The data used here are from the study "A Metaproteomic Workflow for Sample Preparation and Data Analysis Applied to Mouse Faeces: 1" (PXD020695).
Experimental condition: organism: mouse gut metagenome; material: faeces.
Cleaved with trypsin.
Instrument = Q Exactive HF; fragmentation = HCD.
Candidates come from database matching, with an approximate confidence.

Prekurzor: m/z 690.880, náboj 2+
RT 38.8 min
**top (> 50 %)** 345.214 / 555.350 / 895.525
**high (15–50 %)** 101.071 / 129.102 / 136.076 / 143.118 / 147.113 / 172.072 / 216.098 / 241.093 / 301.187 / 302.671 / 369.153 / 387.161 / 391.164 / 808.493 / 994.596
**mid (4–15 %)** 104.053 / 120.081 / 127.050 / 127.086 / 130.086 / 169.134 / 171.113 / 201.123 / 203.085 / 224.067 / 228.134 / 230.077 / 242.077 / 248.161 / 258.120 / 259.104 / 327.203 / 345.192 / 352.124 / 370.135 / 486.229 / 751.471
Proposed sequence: NGSQVSGPVPLPTK (confidence 99%)
Modifications: none | Elemental formula: C60H101N17O20 | Monoisotopic mass: 1379.7409 Da | Intensity explained: 72% | Order taken from the database: N1-G2, P8-V9, P10-L11
Ion assignments: 345.214: y3, 555.350: y5, 895.525: y9, 147.113: y1, 172.072: b2, 808.493: y8, 241.093: b3-H2O, 101.071: immonium Q, 994.596: y10, 129.102: y1-H2O, 369.153: b4-H2O, 216.098: internal SQ, 387.161: b4, 751.471: y7, 259.104: b3, 370.135: b4-NH3, 242.077: b3-NH3, 130.086: y1-NH3, 228.134: internal QV, 248.161: y2, 327.203: y3-H2O, 486.229: b5